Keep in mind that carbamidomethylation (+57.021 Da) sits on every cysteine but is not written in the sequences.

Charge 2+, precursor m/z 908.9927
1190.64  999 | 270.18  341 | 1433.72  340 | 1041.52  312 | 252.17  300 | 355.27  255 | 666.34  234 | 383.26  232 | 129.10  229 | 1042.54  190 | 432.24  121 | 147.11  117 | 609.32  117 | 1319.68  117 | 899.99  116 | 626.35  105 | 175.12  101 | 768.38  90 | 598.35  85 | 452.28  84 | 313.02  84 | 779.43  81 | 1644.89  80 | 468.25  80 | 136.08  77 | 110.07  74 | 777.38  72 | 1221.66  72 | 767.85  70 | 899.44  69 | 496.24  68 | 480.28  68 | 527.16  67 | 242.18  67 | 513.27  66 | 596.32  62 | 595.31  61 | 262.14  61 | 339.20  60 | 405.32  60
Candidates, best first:
- RIIN(deam)EPTAAAIAYGLDK (0.75)
- RIINEPTAAAIAYGLDK via the M+1 peak (0.20)
The 1 Da shift has two readings: isotope or deamidation.
Neutral mass: 1815.971 Da
Fragment assignments (best match):
y1-H2O 129.10
imm(Y) 136.08
y1 147.11
y2 262.14
y4 432.24
y5 595.31
y6 666.34
y7 779.43
precursor-H2O 2+ 899.99
y12 1190.64
y13 1319.68

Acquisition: This one is from Homo sapiens. Tandem mass spectra were obtained by HCD.